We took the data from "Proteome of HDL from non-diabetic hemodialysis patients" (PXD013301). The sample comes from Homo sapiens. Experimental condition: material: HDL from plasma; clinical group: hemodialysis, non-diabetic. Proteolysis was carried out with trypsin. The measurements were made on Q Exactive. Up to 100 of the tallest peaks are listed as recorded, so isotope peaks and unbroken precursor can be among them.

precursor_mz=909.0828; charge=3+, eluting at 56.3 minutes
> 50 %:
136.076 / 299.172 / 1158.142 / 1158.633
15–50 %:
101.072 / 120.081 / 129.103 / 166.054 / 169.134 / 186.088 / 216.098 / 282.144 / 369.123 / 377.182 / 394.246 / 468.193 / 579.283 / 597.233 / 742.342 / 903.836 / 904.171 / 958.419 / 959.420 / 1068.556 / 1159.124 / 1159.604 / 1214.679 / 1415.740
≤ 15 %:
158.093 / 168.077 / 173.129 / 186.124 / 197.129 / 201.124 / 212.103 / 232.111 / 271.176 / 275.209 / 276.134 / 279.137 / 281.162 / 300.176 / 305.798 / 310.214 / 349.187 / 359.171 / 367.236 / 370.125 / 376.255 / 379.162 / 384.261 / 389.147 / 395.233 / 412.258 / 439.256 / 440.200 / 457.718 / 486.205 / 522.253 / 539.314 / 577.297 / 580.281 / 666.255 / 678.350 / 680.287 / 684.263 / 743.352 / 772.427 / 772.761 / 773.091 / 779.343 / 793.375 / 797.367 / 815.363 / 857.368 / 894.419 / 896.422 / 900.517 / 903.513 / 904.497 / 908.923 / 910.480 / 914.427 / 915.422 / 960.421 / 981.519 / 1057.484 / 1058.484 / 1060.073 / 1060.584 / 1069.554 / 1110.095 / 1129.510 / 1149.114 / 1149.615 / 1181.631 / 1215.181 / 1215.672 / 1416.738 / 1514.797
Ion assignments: 166.054 is y1, 279.137 is y2, 522.253 is y4, 579.283 is y5, 742.342 is y6, 857.368 is y7, 958.419 is y8, 1057.484 is y9, 486.205 is b4, 815.363 is b7, 914.427 is b8, 1129.510 is b10, 793.375 is y7-64, 894.419 is y8-64, 369.123 is b3-18, 468.193 is b4-18, 597.233 is b5-18, 684.263 is b6-18, 896.422 is b8-18, 349.187 is int YGK, 359.171 is int FQT-18, 377.182 is int FQT, 379.162 is int SQY, 389.147 is int C[+57.0215]VE, 101.072 is Q immonium, 120.081 is F immonium, 136.076 is Y immonium, 370.125 is b3-18 13C, 580.281 is y5 13C, 743.352 is y6 13C, 915.422 is b8 13C, 959.420 is y8 13C, 960.421 is y8 13C2, 1058.484 is y9 13C
Peptide call: EPC[+57.0215]VESLVSQYFQTVTDYGKDLM[+15.9949]
Certainty: 99%
Mods: carbamidomethylation on C3 and oxidation on M23
Calculated mass: 2724.2299 Da
Matched intensity: 35%
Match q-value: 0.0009
Protein match: Apolipoprotein A-II (APOA2, P02652)
Neutral mass: 2724.227 Da
Order not fixed by the main ion series: E1-V4, E5-L7, S9-Q10, Y11-T14, K20-D21